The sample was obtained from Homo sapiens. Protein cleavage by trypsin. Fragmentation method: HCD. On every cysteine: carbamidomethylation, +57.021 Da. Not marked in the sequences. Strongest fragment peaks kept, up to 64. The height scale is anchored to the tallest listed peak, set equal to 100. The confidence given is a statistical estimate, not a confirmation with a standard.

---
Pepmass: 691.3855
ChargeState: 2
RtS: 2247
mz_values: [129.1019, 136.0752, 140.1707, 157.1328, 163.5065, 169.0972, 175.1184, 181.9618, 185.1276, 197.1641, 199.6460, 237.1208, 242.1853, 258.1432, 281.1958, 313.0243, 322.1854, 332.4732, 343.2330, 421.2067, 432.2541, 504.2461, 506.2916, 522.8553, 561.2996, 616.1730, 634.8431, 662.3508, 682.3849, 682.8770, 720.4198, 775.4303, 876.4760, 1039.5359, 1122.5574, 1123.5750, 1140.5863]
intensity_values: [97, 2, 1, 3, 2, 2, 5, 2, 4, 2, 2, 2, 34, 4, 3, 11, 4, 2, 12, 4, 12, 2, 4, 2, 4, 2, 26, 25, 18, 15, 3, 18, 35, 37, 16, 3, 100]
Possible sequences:
  IKTYTITEGSLR | firm, 99%
Formula: C61H104N16O20; Theoretical neutral mass: 1380.7613 Da; Mass error: -3.5 ppm; Matched intensity: 69%; Bond coverage: 9 of 11; Precursor neutral mass: 1380.756 Da; Order not shown by the fragments: G9-L11
Assignments: Imm-Y = 136.0752 | y1 = 175.1184 | b2 = 242.1853 | int(GSL) = 258.1432 | b3 = 343.2330 | y4 = 432.2541 | b4 = 506.2916 | y5 = 561.2996 | y11(2+) = 634.8431 | y6 = 662.3508 | p-18(2+) = 682.3849 | p-17(2+) = 682.8770 | b6 = 720.4198 | y7 = 775.4303 | y8 = 876.4760 | y9 = 1039.5359 | y10-17 = 1123.5750 | y10 = 1140.5863